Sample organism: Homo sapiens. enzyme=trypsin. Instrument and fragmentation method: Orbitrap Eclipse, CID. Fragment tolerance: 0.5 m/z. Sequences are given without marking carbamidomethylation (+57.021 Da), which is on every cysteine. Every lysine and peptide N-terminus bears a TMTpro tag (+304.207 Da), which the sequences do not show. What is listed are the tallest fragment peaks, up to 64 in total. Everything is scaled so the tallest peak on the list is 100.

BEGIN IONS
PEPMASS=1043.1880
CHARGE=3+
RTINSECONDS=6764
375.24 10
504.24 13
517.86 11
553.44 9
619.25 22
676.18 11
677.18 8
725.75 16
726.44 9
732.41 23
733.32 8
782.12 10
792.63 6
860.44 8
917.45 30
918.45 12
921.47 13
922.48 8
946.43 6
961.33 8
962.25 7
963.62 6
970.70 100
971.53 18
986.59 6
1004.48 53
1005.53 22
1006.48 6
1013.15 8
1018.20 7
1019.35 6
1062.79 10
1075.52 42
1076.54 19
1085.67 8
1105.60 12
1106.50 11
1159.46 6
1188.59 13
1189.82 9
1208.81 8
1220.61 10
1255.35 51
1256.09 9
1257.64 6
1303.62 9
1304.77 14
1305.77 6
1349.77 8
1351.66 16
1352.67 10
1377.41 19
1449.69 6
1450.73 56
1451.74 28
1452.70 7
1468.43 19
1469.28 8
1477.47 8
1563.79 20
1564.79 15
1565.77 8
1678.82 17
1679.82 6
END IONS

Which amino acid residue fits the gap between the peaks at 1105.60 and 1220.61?
The spacing comes out at 115.01. That corresponds to aspartate (D), residue mass 115.03.

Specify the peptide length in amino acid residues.
The peptide is 26 residues long.

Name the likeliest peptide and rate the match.
ASTLDEIADMVLDNM[Oxidation]IASGQLDESIR
Assignment confidence: very strong
Other possibilities: none found

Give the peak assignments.
375.24 y3; 504.24 y4; 517.86 b7^2; 553.44 b8^2; 619.25 y5; 725.75 y13^2 or b11^2; 732.41 y6; 733.32 y6 iso1; 860.44 y7; 917.45 y8; 918.45 y8 iso1; 921.47 b6; 922.48 b6 iso1; 970.70 b15^2; 986.59 y9-H2O; 1004.48 y9; 1005.53 y9 iso1; 1018.20 b16-H2O^2; 1062.79 b17^2; 1075.52 y10; 1076.54 y10 iso1; 1105.60 b8; 1159.46 y21-H2O^2; 1188.59 y11; 1220.61 b9; 1255.35 b21^2; 1303.62 b22-H2O^2; 1351.66 b10; 1352.67 b10 iso1; 1377.41 b23^2; 1449.69 y13; 1450.73 b11; 1451.74 b11 iso1; 1468.43 b25-H2O^2; 1477.47 b25^2; 1563.79 b12; 1678.82 b13; 1679.82 b13 iso1

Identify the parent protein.
Sodium bicarbonate cotransporter 3 (SLC4A7, Q9Y6M7), residues 180 to 205.

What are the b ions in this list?
b6, b7, b8, b9, b10, b11, b12, b13, b15, b17, b21, b23 and b25.